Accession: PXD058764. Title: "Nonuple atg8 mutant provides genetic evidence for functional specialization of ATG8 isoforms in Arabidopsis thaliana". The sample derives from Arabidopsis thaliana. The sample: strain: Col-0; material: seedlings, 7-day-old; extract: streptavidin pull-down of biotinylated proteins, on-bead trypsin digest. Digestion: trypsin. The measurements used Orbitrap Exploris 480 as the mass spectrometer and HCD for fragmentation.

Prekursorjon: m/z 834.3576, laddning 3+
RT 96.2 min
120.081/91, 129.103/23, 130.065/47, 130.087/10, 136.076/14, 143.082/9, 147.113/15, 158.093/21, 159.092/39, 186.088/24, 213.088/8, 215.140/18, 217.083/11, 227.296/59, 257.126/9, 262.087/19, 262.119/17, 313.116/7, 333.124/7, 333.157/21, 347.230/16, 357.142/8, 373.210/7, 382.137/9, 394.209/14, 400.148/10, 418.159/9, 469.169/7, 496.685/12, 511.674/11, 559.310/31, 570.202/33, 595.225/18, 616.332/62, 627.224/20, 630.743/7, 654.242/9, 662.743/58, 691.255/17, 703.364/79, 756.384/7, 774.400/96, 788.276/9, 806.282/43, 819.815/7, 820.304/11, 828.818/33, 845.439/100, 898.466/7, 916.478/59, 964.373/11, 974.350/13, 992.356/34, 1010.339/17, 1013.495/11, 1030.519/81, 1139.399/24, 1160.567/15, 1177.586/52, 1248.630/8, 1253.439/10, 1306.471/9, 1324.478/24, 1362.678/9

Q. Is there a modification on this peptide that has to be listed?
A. Yes, this peptide carries deamidation on N2 and oxidation on M11.

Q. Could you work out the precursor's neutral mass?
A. 2500.051 Da = 3 × (m/z − 1.00728).

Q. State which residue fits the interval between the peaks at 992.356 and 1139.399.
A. The step is 147.043; methionine (M) with oxidation has residue mass 147.035 and matches it.

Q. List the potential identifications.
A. {"TN[+0.9840]GGSSGEDWM[+15.9949]NAFNAAASGPDSLK": "firm"}

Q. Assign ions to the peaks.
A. 147.113 [y1]; 347.230 [y3]; 559.310 [y5]; 616.332 [y6]; 703.364 [y7]; 774.400 [y8]; 845.439 [y9]; 916.478 [y10]; 1030.519 [y11]; 1177.586 [y12]; 1248.630 [y13]; 1362.678 [y14]; 217.083 [b2]; 418.159 [b5]; 691.255 [b8]; 806.282 [b9]; 992.356 [b10]; 1139.399 [b11]; 1253.439 [b12]; 1324.478 [b13]; 129.103 [y1-H2O]; 130.087 [y1-NH3]; 756.384 [y8-H2O]; 898.466 [y10-H2O]; 1013.495 [y11-NH3]; 1160.567 [y12-NH3]; 313.116 [b4-H2O]; 400.148 [b5-H2O]; 788.276 [b9-H2O]; 974.350 [b10-H2O]; 1306.471 [b13-H2O]; 964.373 [a10]; 143.082 [internal-AA]; 158.093 [internal-NA-CO]; 186.088 [internal-NA]; 213.088 [internal-PD]; 257.126 [internal-NAA]; 262.087 [internal-M[+15.9949]N]; 262.119 [internal-FN]; 333.124 [internal-M[+15.9949]NA]; 333.157 [internal-NAF]; 357.142 [internal-SGPD]; 120.081 [imm(F)]; 159.092 [imm(W)]

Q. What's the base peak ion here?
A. m/z 845.439 corresponds to y9, i.e. the last 9 residues (AASGPDSLK), charge 1+.

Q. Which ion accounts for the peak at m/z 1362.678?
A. The peak at m/z 1362.678 is y14: the last 14 residues (NAFNAAASGPDSLK), charge 1+.